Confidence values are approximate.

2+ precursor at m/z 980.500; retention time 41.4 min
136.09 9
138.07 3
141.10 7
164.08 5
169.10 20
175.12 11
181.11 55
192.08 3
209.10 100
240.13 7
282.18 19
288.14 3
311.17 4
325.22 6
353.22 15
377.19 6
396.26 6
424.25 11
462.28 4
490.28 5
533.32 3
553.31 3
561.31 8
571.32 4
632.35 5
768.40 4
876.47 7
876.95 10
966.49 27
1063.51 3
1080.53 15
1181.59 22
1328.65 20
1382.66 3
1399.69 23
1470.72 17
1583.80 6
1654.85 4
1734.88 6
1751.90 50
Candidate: HAPALAAFTNPTTNSYKR
Probability: 0.99
Chemical formula: C87H134N26O26
Bonds covered: 12 of 17
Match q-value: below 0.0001
Protein: Glutamine synthetase (glnA, A0A0K2G9R8)
Organism: Nitrospira moscoviensis
Neutral mass: 1958.985 Da
Order not fixed by the main ion series: H1-A2, P11-T12, T13-N14, S15-K17
Marked peaks: 175.12: y(1); 553.31: y(4); 768.40: y(6); 966.49: y(8); 1080.53: y(9); 1181.59: y(10); 1328.65: y(11); 1399.69: y(12); 1470.72: y(13); 1583.80: y(14); 1654.85: y(15); 1751.90: y(16); 209.10: b(2); 377.19: b(4); 490.28: b(5); 561.31: b(6); 632.35: b(7); 1063.51: y(9)-NH3; 1382.66: y(12)-NH3; 1734.88: y(16)-NH3; 288.14: b(3)-H2O; 181.11: a(2); 462.28: a(5); 533.32: a(6); 141.10: AP-CO internal; 169.10: AP internal; 240.13: APA internal; 282.18: PAL internal; 353.22: APAL internal; 424.25: PALAA internal; 571.32: PALAAF internal

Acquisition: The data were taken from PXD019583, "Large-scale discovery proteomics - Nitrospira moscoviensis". Species sampled: Nitrospira moscoviensis. Sample conditions: run type: fraction series; strain: M-1; genome: NZ_CP011801.1; material: cells; medium: NOB mineral salts medium with nitrite; setting: membrane bioreactor, steady state; extract: soluble protein fraction, high pH reversed-phase fractionated; fraction: high pH fraction 6. Proteolysis was carried out with trypsin. The instrument was Q Exactive.